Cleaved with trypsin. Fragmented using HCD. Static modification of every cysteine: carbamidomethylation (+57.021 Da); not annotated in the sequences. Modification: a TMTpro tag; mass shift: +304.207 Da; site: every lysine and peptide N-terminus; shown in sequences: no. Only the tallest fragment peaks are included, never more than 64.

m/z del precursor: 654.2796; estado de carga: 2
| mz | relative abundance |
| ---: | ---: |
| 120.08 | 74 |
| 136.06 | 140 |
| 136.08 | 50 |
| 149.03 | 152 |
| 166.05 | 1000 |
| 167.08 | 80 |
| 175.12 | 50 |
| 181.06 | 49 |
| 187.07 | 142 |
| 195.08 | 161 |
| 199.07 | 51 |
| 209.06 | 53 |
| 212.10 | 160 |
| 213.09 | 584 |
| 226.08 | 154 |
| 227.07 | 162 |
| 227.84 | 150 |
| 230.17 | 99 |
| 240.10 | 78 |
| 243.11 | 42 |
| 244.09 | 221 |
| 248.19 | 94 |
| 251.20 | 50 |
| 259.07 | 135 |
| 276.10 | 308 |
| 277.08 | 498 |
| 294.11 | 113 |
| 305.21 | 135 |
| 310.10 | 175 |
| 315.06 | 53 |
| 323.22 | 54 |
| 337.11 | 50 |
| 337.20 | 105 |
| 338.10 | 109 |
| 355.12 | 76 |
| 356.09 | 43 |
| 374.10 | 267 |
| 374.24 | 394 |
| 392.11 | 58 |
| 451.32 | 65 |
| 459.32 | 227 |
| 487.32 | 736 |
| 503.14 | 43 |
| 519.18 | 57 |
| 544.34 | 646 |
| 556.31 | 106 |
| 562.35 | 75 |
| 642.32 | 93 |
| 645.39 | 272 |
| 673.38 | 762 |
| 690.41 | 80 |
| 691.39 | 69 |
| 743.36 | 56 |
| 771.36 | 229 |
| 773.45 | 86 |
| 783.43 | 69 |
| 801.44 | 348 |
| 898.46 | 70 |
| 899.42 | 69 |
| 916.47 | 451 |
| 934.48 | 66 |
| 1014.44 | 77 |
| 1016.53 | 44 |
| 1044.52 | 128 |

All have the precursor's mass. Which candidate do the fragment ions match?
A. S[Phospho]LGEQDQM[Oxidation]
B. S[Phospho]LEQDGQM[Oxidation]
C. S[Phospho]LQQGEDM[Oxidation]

Answer: A

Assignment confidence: near certain
Peaks accounted for: y1 at 166.05 | int GE at 187.07 | int QD at 244.09 | y2-H2O at 276.10 | y2-NH3 at 277.08 | y2 at 294.11 | intact tag at 305.21 | y3-NH3 at 392.11 | b2-H3PO4 at 487.32 | y4-H2O at 519.18 | b3-H3PO4 at 544.34 | b3 at 642.32 | b4-H3PO4 at 673.38 | a4 at 743.36 | b4 at 771.36 | b5-H3PO4 at 801.44 | b5 at 899.42 | b6-H3PO4 at 916.47 | b6 at 1014.44 | b7-H3PO4 at 1044.52